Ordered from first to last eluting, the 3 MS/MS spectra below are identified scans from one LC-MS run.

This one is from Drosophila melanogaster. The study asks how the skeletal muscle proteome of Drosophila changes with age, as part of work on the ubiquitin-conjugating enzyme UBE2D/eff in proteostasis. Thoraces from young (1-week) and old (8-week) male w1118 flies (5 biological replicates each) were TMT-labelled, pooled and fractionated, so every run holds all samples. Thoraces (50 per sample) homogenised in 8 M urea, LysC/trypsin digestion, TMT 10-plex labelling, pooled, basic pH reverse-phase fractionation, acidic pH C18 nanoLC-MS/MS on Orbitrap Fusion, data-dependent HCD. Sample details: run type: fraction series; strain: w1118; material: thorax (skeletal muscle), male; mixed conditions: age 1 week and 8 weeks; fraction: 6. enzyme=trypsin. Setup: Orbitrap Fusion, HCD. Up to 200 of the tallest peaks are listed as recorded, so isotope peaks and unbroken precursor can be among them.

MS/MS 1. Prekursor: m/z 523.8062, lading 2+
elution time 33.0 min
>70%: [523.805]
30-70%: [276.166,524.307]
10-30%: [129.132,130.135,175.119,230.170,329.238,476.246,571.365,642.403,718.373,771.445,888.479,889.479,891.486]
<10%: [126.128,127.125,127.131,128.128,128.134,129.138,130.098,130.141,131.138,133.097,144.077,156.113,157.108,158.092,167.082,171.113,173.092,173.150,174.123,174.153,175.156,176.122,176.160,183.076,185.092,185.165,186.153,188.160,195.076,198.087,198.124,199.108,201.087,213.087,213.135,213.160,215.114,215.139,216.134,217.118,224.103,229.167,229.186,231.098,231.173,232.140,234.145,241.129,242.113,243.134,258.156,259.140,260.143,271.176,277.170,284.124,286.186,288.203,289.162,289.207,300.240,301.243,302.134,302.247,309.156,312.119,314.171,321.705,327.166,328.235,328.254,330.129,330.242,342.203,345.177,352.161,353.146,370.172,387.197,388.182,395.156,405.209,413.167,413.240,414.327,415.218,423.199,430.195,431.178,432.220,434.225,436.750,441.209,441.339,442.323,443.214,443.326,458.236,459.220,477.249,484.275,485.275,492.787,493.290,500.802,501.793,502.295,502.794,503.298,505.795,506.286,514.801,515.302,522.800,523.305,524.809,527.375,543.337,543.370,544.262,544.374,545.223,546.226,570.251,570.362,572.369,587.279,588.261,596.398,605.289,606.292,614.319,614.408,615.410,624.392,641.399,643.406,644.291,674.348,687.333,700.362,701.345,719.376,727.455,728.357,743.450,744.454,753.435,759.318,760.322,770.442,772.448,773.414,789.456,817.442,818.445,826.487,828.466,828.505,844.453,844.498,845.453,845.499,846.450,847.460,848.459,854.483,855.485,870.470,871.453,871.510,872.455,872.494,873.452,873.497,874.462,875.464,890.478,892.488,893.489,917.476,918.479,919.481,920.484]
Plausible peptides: {"(tmt)-VIEAETR": "85%", "(tmt)-VLEAETR": "10%"}
Mass alone cannot separate the I and L versions.
Modified residues: a TMT 6/10/11-plex tag on the N-terminus
Theoretical neutral mass: 1045.5971 Da
Bond coverage: 6 of 6
Precursor neutral mass: 1045.598 Da
Ions assigned (best match): 126.128 reporter | 127.125 reporter | 127.131 reporter | 128.128 reporter | 128.134 reporter | 129.132 reporter | 129.138 reporter | 130.135 reporter | 130.141 reporter | 131.138 reporter | 157.108 y1-18 | 158.092 y1-17 | 173.092 internal EA-28 | 175.119 y1 | 176.122 y1 iso1 | 183.076 internal EA-18 | 201.087 internal EA | 213.087 internal ET-18 | 215.139 internal IE-28 | 230.170 intact tag | 231.098 internal ET | 231.173 intact tag iso1 | 243.134 internal IE | 258.156 y2-18 | 259.140 y2-17 | 260.143 y2-17 iso1 | 276.166 y2 | 277.170 y2 iso1 | 284.124 internal AET-18 | 301.243 a1 | 302.134 internal AET | 302.247 a1 iso1 | 312.119 internal EAE-18 | 314.171 internal IEA | 329.238 b1 | 330.129 internal EAE | 330.242 b1 iso1 | 387.197 y3-18 | 388.182 y3-17 | 405.209 y3 | 414.327 a2 | 431.178 internal EAET | 442.323 b2 | 443.214 internal IEAE | 443.326 b2 iso1 | 458.236 y4-18 | 459.220 y4-17 | 476.246 y4 | 477.249 y4 iso1 | 514.801 prec-18(2+) | 515.302 prec-18(2+) iso1 | 523.805 prec(2+) | 524.307 prec(2+) iso1 | 524.809 prec(2+) iso2 | 543.370 a3 | 544.374 a3 iso1 | 571.365 b3 | 572.369 b3 iso1 | 587.279 y5-18 | 588.261 y5-17 | 605.289 y5 | 606.292 y5 iso1 | 614.408 a4 | 615.410 a4 iso1 | 624.392 b4-18 | 642.403 b4 | 643.406 b4 iso1 | 700.362 y6-18 | 701.345 y6-17 | 718.373 y6 | 719.376 y6 iso1 | 743.450 a5 | 744.454 a5 iso1 | 753.435 b5-18 | 771.445 b5 | 772.448 b5 iso1 | 844.498 a6 | 845.499 a6 iso1 | 854.483 b6-18 | 855.485 b6-18 iso1 | 872.494 b6 | 873.497 b6 iso1

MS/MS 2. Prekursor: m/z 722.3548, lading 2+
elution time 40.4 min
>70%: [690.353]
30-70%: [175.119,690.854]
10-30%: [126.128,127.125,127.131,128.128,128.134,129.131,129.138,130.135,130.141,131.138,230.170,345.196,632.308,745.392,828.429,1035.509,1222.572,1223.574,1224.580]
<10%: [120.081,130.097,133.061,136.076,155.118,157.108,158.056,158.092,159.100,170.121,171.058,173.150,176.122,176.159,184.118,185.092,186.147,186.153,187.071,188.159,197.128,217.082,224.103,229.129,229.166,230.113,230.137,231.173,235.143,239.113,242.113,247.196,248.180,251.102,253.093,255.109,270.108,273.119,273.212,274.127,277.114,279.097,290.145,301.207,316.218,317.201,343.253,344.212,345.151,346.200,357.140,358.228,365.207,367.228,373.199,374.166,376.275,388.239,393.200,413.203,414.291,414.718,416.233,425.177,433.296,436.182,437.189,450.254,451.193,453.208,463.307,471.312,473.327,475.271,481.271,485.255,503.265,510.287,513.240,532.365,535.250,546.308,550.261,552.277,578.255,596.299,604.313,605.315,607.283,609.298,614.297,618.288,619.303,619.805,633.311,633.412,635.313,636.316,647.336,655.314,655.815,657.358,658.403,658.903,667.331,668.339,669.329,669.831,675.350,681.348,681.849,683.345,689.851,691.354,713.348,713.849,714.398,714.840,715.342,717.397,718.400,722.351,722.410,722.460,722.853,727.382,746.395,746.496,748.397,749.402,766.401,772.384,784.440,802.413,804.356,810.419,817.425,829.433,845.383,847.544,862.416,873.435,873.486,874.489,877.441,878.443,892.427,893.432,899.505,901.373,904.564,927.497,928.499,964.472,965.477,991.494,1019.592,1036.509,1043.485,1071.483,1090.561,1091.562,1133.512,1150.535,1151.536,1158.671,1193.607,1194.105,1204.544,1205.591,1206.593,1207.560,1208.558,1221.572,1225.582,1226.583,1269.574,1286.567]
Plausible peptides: {"(tmt)-DASELM(ox)VYDR": "99%"}
Modified residues: a TMT 6/10/11-plex tag on the N-terminus and oxidation on M6
Theoretical neutral mass: 1442.6914 Da
Bond coverage: 9 of 9
Precursor neutral mass: 1442.695 Da
Ions assigned: 126.128 reporter | 127.125 reporter | 127.131 reporter | 128.128 reporter | 128.134 reporter | 129.131 reporter | 129.138 reporter | 130.135 reporter | 130.141 reporter | 131.138 reporter | 136.076 Y immonium | 157.108 y1-18 | 158.092 y1-17 | 175.119 y1 | 176.122 y1 iso1 | 230.170 intact tag | 231.173 intact tag iso1 | 273.119 y2-17 | 290.145 y2 | 317.201 a1 | 345.196 b1 | 346.200 b1 iso1 | 388.239 a2 | 416.233 b2 | 436.182 y3-17 | 437.189 y3-17 iso1 | 453.208 y3 | 475.271 a3 | 485.255 b3-18 | 503.265 b3 | 535.250 y4-17 | 550.261 y9(2+) | 552.277 y4 | 604.313 a4 | 605.315 a4 iso1 | 614.297 b4-18 | 632.308 b4 | 633.311 b4 iso1 | 635.313 y5-64 | 636.316 y5-64 iso1 | 690.353 prec-64(2+) | 690.854 prec-64(2+) iso1 | 691.354 prec-64(2+) iso2 | 713.348 prec-18(2+) | 713.849 prec-18(2+) iso1 | 717.397 a5 | 718.400 a5 iso1 | 722.351 prec(2+) | 722.853 prec(2+) iso1 | 727.382 b5-18 | 745.392 b5 | 746.395 b5 iso1 | 748.397 y6-64 | 749.402 y6-64 iso1 | 828.429 b6-64 | 829.433 b6-64 iso1 | 877.441 y7-64 | 878.443 y7-64 iso1 | 892.427 b6 | 893.432 b6 iso1 | 927.497 b7-64 | 928.499 b7-64 iso1 | 964.472 y8-64 | 965.477 y8-64 iso1 | 991.494 b7 | 1035.509 y9-64 | 1036.509 y9-64 iso1 | 1090.561 b8-64 | 1091.562 b8-64 iso1 | 1205.591 b9-64 | 1206.593 b9-64 iso1 | 1269.574 b9

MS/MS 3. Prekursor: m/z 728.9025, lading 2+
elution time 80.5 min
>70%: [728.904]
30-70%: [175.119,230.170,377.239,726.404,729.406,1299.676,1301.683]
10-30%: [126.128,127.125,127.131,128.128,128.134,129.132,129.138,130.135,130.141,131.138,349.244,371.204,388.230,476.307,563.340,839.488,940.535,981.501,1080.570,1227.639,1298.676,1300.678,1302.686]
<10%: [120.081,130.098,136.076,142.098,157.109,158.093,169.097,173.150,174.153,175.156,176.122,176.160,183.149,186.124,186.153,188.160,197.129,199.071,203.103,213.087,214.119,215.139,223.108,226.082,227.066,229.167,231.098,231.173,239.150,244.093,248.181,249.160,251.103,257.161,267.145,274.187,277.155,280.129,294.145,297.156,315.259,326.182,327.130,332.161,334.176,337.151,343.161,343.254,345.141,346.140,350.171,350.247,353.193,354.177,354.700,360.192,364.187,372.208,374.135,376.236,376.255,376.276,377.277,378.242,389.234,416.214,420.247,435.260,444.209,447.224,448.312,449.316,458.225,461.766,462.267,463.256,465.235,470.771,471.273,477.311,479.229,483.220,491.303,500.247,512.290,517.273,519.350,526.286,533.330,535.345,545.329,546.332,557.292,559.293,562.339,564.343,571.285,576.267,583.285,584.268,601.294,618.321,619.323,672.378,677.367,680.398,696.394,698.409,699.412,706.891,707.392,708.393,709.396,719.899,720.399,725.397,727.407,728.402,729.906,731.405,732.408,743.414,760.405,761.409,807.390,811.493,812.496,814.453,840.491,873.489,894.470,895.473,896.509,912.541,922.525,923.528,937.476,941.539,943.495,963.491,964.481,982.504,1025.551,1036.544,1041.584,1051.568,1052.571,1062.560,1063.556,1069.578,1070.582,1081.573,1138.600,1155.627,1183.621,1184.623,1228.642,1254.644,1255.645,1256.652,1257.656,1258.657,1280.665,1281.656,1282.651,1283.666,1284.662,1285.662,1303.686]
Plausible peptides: {"(tmt)-FVSYITENVR": "99%"}
Modified residues: a TMT 6/10/11-plex tag on the N-terminus
Theoretical neutral mass: 1455.7925 Da
Bond coverage: 9 of 9
Precursor neutral mass: 1455.790 Da
Ions assigned: 120.081 F immonium | 126.128 reporter | 127.125 reporter | 127.131 reporter | 128.128 reporter | 128.134 reporter | 129.132 reporter | 129.138 reporter | 130.135 reporter | 130.141 reporter | 131.138 reporter | 136.076 Y immonium | 157.109 y1-18 | 158.093 y1-17 | 175.119 y1 | 176.122 y1 iso1 | 186.124 internal NV-28 | 197.129 internal IT-18 | 203.103 internal TE-28 | 213.087 internal TE-18 | 214.119 internal NV | 215.139 internal IT | 223.108 internal SY-28 | 226.082 internal EN-18 | 230.170 intact tag | 231.098 internal TE | 231.173 intact tag iso1 | 244.093 internal EN | 249.160 internal YI-28 | 251.103 internal SY | 257.161 y2-17 | 274.187 y2 | 277.155 internal YI | 327.130 internal TEN-18 | 332.161 internal VSY-18 | 343.161 internal ENV | 345.141 internal TEN | 349.244 a1 | 350.171 internal VSY | 350.247 a1 iso1 | 364.187 internal SYI | 371.204 y3-17 | 372.208 y3-17 iso1 | 377.239 b1 | 378.242 b1 iso1 | 388.230 y3 | 389.234 y3 iso1 | 444.209 internal TENV | 448.312 a2 | 449.316 a2 iso1 | 458.225 internal ITEN | 463.256 internal VSYI | 465.235 internal SYIT | 476.307 b2 | 477.311 b2 iso1 | 500.247 y4-17 | 517.273 y4 | 535.345 a3 | 545.329 b3-18 | 546.332 b3-18 iso1 | 563.340 b3 | 564.343 b3 iso1 | 601.294 y5-17 | 618.321 y5 | 619.323 y5 iso1 | 698.409 a4 | 699.412 a4 iso1 | 708.393 b4-18 | 709.396 b4-18 iso1 | 719.899 prec-18(2+) | 720.399 prec-18(2+) iso1 | 726.404 b4 | 727.407 b4 iso1 | 728.904 prec(2+) | 729.406 prec(2+) iso1 | 729.906 prec(2+) iso2 | 731.405 y6 | 732.408 y6 iso1 | 811.493 a5 | 812.496 a5 iso1 | 839.488 b5 | 840.491 b5 iso1 | 894.470 y7 | 895.473 y7 iso1 | 912.541 a6 | 922.525 b6-18 | 923.528 b6-18 iso1 | 940.535 b6 | 941.539 b6 iso1 | 963.491 y8-18 | 964.481 y8-17 | 981.501 y8 | 982.504 y8 iso1 | 1041.584 a7 | 1051.568 b7-18 | 1052.571 b7-18 iso1 | 1062.560 y9-18 | 1063.556 y9-18 iso1 | 1069.578 b7 | 1070.582 b7 iso1 | 1080.570 y9 | 1081.573 y9 iso1 | 1155.627 a8 | 1183.621 b8 | 1184.623 b8 iso1